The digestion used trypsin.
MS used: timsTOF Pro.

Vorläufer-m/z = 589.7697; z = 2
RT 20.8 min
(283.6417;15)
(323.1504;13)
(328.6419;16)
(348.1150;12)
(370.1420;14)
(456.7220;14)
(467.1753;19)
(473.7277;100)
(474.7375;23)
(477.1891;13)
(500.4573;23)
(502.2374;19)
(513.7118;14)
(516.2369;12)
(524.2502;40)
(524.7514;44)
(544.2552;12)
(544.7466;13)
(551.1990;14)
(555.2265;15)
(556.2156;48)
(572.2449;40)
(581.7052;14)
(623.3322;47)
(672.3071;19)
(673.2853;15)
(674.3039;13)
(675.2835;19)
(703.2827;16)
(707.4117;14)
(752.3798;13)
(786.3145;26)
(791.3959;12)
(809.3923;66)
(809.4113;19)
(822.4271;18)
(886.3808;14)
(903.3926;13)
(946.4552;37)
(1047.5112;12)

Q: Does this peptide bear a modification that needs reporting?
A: Modifications to report: none.

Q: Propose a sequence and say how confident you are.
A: MTHGEFTVEK [0.99]

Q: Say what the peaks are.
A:
473.73,y8(2+)
524.25,y9(2+)
524.75,y9(2+)+i
556.22,b5
623.33,y5
675.28,a6
703.28,b6
752.38,y6
786.31,b7-H2O
791.40,y7-H2O
809.41,y7
903.39,b8
946.46,y8
1047.51,y9

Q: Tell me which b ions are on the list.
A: b5, b6 and b8.

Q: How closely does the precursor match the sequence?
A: From the calculated m/z, 589.7792, an error of -16.0 ppm follows.

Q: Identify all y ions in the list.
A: y5, y6, y7, y8 and y9.